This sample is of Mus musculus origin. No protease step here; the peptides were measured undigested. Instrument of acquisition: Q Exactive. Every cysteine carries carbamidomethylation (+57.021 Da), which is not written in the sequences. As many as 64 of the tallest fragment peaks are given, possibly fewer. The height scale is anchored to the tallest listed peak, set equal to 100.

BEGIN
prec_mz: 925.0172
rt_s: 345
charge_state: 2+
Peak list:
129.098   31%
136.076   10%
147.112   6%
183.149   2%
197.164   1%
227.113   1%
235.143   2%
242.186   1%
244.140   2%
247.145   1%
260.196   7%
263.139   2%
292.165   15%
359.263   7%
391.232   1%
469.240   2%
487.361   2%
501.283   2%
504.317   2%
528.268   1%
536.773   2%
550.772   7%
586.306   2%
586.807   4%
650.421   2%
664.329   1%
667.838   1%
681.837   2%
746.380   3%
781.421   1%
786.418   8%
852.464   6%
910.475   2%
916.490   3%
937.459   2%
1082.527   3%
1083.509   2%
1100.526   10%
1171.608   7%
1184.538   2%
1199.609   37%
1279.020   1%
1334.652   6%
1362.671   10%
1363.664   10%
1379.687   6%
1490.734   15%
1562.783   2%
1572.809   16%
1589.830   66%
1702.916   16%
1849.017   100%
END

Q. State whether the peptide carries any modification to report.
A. Modifications to report: none.

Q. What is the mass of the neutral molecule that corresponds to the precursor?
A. 1848.020 Da [(m/z − 1.00728) × 2].

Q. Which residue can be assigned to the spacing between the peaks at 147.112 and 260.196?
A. Gap of 113.084 observed, consistent with residue mass 113.084 for leucine or isoleucine (L/I).

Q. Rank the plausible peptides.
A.
#1 SRKESYSVYVYKVLK, 99%

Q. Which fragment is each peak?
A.
* 136.08 = imm. Y
* 147.11 = y1
* 227.11 = b2-NH3
* 235.14 = internal VY-CO
* 242.19 = y2-H2O
* 244.14 = b2
* 260.20 = y2
* 263.14 = internal VY
* 292.17 = internal YK
* 359.26 = y3
* 391.23 = internal VYK
* 469.24 = b8 2+
* 487.36 = y4
* 501.28 = b4
* 504.32 = internal YKVL
* 550.77 = b9 2+
* 650.42 = y5
* 681.84 = b11 2+
* 786.42 = b13-H2O 2+
* 916.49 = p-NH3 2+
* 937.46 = b8
* 1082.53 = b9-H2O
* 1083.51 = b9-NH3
* 1100.53 = b9
* 1171.61 = a10
* 1199.61 = b10
* 1362.67 = b11
* 1363.66 = b11 M+1
* 1572.81 = b13-NH3
* 1589.83 = b13
* 1702.92 = b14
* 1849.02 = p

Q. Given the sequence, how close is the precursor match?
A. The calculated m/z comes out at 925.0145, for an error of +2.9 ppm.